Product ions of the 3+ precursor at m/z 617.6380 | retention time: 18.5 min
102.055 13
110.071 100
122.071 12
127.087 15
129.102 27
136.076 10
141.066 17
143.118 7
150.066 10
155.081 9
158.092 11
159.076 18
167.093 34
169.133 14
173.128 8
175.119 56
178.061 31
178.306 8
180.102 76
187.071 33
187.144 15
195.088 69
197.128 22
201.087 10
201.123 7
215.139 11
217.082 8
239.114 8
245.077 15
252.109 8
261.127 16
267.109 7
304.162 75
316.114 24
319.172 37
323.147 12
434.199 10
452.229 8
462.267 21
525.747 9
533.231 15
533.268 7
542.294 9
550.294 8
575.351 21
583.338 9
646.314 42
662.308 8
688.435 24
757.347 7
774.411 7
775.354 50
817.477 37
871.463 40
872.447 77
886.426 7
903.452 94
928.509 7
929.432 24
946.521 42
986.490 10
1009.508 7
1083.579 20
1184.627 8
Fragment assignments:
| m/z | ion |
|---|---|
| 102.055 | imm(E) |
| 110.071 | imm(H) |
| 158.092 | y1-NH3 |
| 167.093 | a2 |
| 175.119 | y1 |
| 195.088 | b2 |
| 323.147 | b3 |
| 462.267 | y4 |
| 542.294 | y9^2 |
| 575.351 | y5 |
| 688.435 | y6 |
| 817.477 | y7 |
| 928.509 | y8-H2O |
| 946.521 | y8 |
| 1083.579 | y9 |
| 1184.627 | y10 |
Sequences that fit:
- GHQENTTHEELLSSLR (prob. 99%)
PTMs: none; Elemental formula: C76H123N25O29; Bond coverage: 10 of 15; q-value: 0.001; Precursor neutral mass: 1849.892 Da; Order not shown by the fragments: G1-H2, E4-T6, S13-L15

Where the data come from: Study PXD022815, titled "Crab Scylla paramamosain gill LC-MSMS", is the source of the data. Sampled organism(s): Scylla paramamosain. Proteolytic enzyme: trypsin. Fragmentation: HCD; instrument: Orbitrap Fusion Lumos.